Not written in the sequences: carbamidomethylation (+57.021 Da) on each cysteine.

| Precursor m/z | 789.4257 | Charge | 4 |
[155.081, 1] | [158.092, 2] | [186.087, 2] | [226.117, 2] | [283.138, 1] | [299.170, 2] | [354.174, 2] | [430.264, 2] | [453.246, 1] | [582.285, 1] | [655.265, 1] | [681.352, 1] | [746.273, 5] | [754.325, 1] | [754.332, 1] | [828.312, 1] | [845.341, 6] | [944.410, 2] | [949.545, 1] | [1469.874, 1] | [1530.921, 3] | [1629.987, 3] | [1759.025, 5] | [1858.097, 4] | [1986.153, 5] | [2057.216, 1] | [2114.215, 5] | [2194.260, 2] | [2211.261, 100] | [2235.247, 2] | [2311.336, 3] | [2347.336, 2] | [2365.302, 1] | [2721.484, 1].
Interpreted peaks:
430.26,y4
1530.92,y14
1629.99,y15
1759.03,y16
1858.10,y17
1986.15,y19
2114.22,y21
2211.26,y22
186.09,b2
299.17,b3
746.27,b7
845.34,b8
944.41,b9
828.31,b8-NH3
158.09,a2
155.08,internal-PG
226.12,internal-PGA
283.14,internal-PGAG
354.17,internal-PGAGA
453.25,internal-PGAGAV
Assignment: NAIDDGCVVPGAGAVEVALAEALIKYKPSVK
Match probability: 90%
Modifications: only the fixed ones | Chemical formula: C140H232N36O44S | Calculated mass: 3153.6744 Da | Matched intensity: 88% | From protein: T-complex protein 1 subunit zeta (Cct6a, P80317) | Neutral mass: 3153.674 Da

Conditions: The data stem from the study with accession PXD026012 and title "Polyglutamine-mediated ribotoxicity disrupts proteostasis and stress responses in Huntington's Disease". The study's record names Homo sapiens and Mus musculus. Recorded for this sample: method: HCD, Orbitrap MS/MS peak list (MaxQuant). Enzyme: trypsin. Charge deconvolution was applied to those fragments whose charge was readable.